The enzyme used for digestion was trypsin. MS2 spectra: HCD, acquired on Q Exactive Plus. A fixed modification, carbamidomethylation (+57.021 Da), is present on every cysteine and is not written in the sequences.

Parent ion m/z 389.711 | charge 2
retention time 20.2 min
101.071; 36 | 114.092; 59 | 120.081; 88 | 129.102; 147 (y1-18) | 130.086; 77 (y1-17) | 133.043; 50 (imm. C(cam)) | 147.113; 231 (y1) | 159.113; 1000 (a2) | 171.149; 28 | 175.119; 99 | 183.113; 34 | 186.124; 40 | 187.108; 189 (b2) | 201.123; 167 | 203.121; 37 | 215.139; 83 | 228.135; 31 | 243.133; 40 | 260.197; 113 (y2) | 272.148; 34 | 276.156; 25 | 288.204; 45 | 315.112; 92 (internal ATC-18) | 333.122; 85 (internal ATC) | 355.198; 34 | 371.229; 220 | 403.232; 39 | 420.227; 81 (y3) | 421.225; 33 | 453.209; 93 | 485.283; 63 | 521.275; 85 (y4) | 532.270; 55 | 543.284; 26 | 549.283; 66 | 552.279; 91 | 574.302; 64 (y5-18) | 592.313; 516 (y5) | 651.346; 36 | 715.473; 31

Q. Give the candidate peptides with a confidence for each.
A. SVATCLK
Confidence in the match: 99%

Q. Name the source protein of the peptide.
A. Amine oxidase domain-containing protein (AXG93_1988s1270, A0A176VX22), residues 463 to 469 (shared; other genes: 1).

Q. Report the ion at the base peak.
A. The ion at m/z 159.113 is a2, corresponding to the first 2 residues (SV), charge 1+, minus CO.